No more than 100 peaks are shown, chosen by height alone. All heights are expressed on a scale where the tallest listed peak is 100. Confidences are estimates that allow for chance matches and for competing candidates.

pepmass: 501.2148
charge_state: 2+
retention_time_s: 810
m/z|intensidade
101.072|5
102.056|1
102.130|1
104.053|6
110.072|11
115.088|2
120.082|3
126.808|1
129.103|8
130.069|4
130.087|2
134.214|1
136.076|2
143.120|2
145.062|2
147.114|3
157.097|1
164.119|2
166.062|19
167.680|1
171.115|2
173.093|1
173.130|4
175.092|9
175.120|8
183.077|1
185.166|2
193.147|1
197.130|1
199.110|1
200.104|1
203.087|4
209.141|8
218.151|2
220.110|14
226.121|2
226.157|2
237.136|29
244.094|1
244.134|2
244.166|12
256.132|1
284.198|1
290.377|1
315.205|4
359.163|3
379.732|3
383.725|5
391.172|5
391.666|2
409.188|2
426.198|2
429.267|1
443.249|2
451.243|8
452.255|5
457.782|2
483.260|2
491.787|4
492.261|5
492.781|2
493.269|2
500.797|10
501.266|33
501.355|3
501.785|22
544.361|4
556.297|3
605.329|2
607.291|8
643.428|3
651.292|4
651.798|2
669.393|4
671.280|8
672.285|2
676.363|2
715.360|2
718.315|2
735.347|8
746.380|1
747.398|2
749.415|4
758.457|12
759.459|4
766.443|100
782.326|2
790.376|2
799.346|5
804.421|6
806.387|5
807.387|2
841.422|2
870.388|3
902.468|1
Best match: MAQDFSM[+15.9949]R
How sure: 90%
Molecular formula: C40H64N12O14S2
Calculated mass: 1000.4106 Da
Precursor mass error: +4.4 ppm
Cleavages seen: 5 of 7
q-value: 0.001
Source protein: DNA gyrase subunit A (gyrA, A0A4P6HF42)
Location: 86-93
Measured neutral mass: 1000.415 Da
Order taken from the database: D4-F5, S6-M7
Peaks accounted for: 101.07 imm(Q), 104.05 imm(M), 120.08 imm(F), 175.09 a2, 175.12 y1, 203.09 b2, 391.17 y3-18, 391.67 y6-17^2, 409.19 y3, 492.26 y4-64, 493.27 y4-64 13C, 607.29 y5-64, 671.28 y5, 672.29 y5 13C, 735.35 y6-64, 782.33 y6-17, 799.35 y6, 806.39 y7-64, 807.39 y7-64 13C, 870.39 y7

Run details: Recorded for this sample: material: cells; genotype: wild type; treatment: electron donor: methanol; dose: 20 mM; medium: sulfate basal medium with cobalt and vitamin B12; time: mid-exponential phase. Digested with trypsin. MS2 spectra: HCD, acquired on Orbitrap Exploris 480.